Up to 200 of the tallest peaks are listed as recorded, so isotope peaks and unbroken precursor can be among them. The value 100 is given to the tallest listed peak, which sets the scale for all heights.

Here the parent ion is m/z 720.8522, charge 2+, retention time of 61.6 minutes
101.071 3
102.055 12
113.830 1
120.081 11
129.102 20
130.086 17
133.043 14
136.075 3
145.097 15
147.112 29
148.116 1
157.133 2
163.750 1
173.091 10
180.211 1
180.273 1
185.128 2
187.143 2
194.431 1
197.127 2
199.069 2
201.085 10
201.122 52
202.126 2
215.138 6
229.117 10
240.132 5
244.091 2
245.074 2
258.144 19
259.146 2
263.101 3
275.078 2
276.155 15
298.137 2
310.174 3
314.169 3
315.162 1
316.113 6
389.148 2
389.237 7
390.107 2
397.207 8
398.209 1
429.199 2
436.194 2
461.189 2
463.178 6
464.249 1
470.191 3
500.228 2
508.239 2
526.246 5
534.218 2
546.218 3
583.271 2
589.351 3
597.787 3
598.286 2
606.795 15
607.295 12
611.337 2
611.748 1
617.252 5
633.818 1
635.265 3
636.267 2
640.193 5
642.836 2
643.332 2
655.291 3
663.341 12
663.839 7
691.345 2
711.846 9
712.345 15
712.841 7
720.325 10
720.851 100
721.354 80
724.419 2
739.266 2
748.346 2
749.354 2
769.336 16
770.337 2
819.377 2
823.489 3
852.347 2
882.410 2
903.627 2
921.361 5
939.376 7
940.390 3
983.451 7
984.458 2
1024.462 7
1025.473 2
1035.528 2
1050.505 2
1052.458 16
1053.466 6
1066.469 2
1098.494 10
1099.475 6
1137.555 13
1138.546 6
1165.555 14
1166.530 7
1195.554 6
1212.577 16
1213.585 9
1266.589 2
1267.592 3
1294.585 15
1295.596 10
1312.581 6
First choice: DIC(cam)NDVLSLLEK with a sodium ion in place of a proton (+21.982 Da) (unlocalised)
Confidence: 90%
Species: Mus musculus | Neutral mass: 1439.690 Da
Ions assigned: 720.851: precursor²⁺ | 721.354: precursor²⁺ 13C | 201.122: a2 | 147.112: y1 | 129.102: y1-H2O | 258.144: y2-H2O | 130.086: y1-NH3 | 1052.458: b9 | 1212.577: y10 | 606.795: y10²⁺ | 276.155: y2 | 1294.585: b11 | 712.345: precursor-NH3²⁺ | 133.043: Imm-C(cam) | 1165.555: b10 | 1137.555: a10 | 607.295: y10²⁺ 13C | 102.055: Imm-E | 663.341: y11²⁺ | 229.117: b2 | 1295.596: b11 13C | 711.846: precursor-H2O²⁺ | 1213.585: y10 13C | 712.841: precursor-NH3²⁺ 13C | 1024.462: a9 | 939.376: b8 | 663.839: y11²⁺ 13C | 389.237: y3 | 1053.466: b9 13C | 1195.554: y10-NH3 | 640.193: b5 | 921.361: b8-H2O | 597.787: y10-H2O²⁺ | 589.351: y5 | 1267.592: a11 13C | 739.266: b6 | 852.347: b7 | 1266.589: a11 | 1035.528: y9-NH3 | 259.146: y2-H2O 13C | 389.148: b3 | 1025.473: a9 13C | 275.078: internal-C(cam)N | 598.286: y10-H2O²⁺ 13C | 202.126: a2 13C | 148.116: y1 13C

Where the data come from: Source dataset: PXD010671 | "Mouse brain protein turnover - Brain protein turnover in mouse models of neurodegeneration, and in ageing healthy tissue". The sample analysed here came from Mus musculus. Cleaved with trypsin. Note that the data were acquired on Q Exactive with HCD fragmentation.